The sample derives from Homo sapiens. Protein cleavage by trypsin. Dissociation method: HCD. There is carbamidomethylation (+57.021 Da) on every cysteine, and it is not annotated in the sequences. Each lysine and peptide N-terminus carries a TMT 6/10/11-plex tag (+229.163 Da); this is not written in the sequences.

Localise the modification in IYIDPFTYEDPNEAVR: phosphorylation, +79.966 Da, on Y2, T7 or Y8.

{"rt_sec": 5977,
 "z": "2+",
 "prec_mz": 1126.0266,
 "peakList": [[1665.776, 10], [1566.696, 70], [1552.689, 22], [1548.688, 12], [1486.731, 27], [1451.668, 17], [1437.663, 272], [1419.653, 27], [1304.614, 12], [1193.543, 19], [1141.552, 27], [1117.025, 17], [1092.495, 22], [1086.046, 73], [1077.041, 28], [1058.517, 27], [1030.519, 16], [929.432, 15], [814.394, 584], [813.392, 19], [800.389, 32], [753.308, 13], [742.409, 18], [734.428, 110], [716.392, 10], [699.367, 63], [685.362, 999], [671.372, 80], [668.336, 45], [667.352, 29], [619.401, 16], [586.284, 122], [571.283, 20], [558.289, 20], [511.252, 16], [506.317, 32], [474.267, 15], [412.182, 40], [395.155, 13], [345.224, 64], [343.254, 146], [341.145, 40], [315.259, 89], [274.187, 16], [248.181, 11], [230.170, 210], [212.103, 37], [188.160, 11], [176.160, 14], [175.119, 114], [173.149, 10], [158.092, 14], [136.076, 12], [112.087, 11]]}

The observation of b2 at 586.284, b4 at 814.394 and y12 at 1437.663 is consistent with Y2 and inconsistent with T7. When tested against b2 at 586.284, b4 at 814.394 and y12 at 1437.663, the placement at Y2 holds and the placement at Y8 does not. IY[Phospho]IDPFTYEDPNEAVR, with Y2 as the site.

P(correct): 0.99
Peak labels: imm(R-NH3) 112.087, imm(Y) 136.076, y1-NH3 158.092, y1 175.119, internal PN 212.103, tag ion 230.170, y2 274.187, a1 315.259, internal PNE 341.145, b1 343.254, y3 345.224, internal PNEA 412.182, y4 474.267, internal PNEAV 511.252, a2 558.289, y5-NH3 571.283, b2 586.284, y6-H2O 667.352, y6-NH3 668.336, a3 671.372, y6 685.362, b3 699.367, internal PFTYED 753.308, y7 800.389, b4 814.394, y8 929.432, a6 1030.519, b6 1058.517, parent-H3PO4^2 1077.041, y9 1092.495, parent-H2O^2 1117.025, b7-H2O 1141.552, y10 1193.543, b8-H2O 1304.614, y12-H2O 1419.653, y12 1437.663, b9 1451.668, b10-H2O 1548.688, y13 1552.689, b10 1566.696, y14 1665.776